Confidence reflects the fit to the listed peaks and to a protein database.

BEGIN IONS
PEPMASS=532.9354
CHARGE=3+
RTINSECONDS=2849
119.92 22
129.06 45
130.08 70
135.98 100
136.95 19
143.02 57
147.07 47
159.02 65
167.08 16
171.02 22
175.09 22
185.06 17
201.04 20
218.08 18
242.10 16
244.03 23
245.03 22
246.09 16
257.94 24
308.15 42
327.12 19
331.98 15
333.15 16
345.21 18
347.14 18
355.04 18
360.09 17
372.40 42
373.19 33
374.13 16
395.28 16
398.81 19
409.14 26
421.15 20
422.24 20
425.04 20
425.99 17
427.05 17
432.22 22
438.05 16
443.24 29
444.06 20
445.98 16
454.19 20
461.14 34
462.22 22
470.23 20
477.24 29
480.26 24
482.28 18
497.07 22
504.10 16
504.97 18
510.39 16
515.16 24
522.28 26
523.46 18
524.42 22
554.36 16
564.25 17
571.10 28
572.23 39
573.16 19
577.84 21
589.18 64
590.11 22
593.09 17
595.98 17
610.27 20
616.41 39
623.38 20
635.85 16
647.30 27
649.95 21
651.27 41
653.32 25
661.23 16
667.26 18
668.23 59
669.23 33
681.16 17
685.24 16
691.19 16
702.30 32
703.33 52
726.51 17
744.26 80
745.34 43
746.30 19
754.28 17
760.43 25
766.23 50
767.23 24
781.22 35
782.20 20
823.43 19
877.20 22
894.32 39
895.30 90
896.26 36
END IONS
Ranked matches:
  [Carbamidomethyl]-IHTLEDELQNEAK 55%
  IH[Carbamidomethyl]TLEDELQNEAK 30%
From protein: Uncharacterized protein (A0A913WWE5)
Peak assignments (best match): y1 = 147.07 | y2 = 218.08 | y3 = 347.14 | y4 = 461.14 | y5 = 589.18 | y6 = 702.30 | b1 = 171.02 | b2 = 308.15 | b3 = 409.14 | b4 = 522.28 | b5 = 651.27 | b6 = 766.23 | b7 = 895.30 | b8^2+ = 504.97 | y1-H2O = 129.06 | y2-NH3 = 201.04 | a1 = 143.02 | y5 13C = 590.11 | b6 13C = 767.23 | b7 13C = 896.26

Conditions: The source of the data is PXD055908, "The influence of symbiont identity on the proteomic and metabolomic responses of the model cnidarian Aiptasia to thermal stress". The sample is from Exaiptasia diaphana. Host fraction separated from symbionts by centrifugation, freeze-dried; proteins from metabolite-extraction pellet by filter-aided prep (SDC, reduction, alkylation, trypsin), C18 desalting; nanoLC C18 gradient, Orbitrap Fusion Lumos DDA top-20 HCD, ion-trap MS2. Enzyme: trypsin. How were the spectra acquired? On Orbitrap Fusion Lumos, using HCD. Fragment tolerance: 0.5 m/z.